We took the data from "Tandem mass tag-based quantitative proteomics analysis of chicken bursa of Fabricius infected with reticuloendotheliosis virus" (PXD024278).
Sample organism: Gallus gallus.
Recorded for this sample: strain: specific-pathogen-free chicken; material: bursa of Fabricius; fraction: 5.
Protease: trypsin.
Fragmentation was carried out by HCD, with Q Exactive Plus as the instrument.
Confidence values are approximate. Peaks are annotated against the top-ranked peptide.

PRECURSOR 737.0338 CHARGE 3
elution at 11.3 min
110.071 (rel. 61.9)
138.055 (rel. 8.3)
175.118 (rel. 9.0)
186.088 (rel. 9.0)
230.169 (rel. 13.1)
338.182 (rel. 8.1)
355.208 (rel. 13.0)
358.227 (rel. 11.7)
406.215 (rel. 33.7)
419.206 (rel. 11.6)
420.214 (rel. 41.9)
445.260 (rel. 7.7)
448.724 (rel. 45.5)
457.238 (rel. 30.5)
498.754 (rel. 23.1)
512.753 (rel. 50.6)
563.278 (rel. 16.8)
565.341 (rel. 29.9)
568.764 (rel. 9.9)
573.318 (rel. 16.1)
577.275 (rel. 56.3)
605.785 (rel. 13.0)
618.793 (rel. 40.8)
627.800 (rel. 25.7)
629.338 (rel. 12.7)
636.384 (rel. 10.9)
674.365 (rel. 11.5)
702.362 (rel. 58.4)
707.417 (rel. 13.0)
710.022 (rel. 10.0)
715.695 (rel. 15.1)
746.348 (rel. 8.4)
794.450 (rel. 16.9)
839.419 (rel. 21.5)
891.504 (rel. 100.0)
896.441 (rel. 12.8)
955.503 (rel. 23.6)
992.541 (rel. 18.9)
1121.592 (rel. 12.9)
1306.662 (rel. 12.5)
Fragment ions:
ion	m/z
y1 +R	175.118
y3 +PM[+15.9949]	419.206
y5 +PI	629.338
y9	955.503
b1 +[+229.1629]-Q	358.227
b2 +S	445.260
b3 +Q	573.318
b4 +E	702.362
b5 +H	839.419
b5^2+	420.214
b6 +G	896.441
b6^2+	448.724
b7^2+ +Q	512.753
b8^2+ +E	577.275
b9^2+ +T	627.800
y3-CH4SO	355.208
y5-CH4SO	565.341
y6-CH4SO	636.384
y7-CH4SO	707.417
y8-CH4SO	794.450
y9-CH4SO	891.504
y11-CH4SO	1121.592
b8-NH3^2+	568.764
b9-H2O^2+	618.793
b12-H2O^2+	746.348
a4	674.365
precursor-CH4SO^3+	715.695
internal-GQ	186.088
Imm-H	110.071
intact tag	230.169
Leading candidate: [+229.1629]-QSQEHGQETPSAAPIPM[+15.9949]R - almost certain, 99%
Modifications: a TMT 6/10/11-plex tag on the N-terminus and oxidation on M17; Molecular formula: C89[13C]4H150N27[15N]O32S; Monoisotopic mass: 2208.0796 Da; Explained intensity: 82%; Bonds covered: 12 of 17; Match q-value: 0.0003; Protein match: G-patch domain and KOW motifs-containing protein (GPKOW, A0A8V0XD71); Location: 132-149; Neutral mass: 2208.080 Da; Stretches of unproven order: P10-A13, P14-I15, P16-M17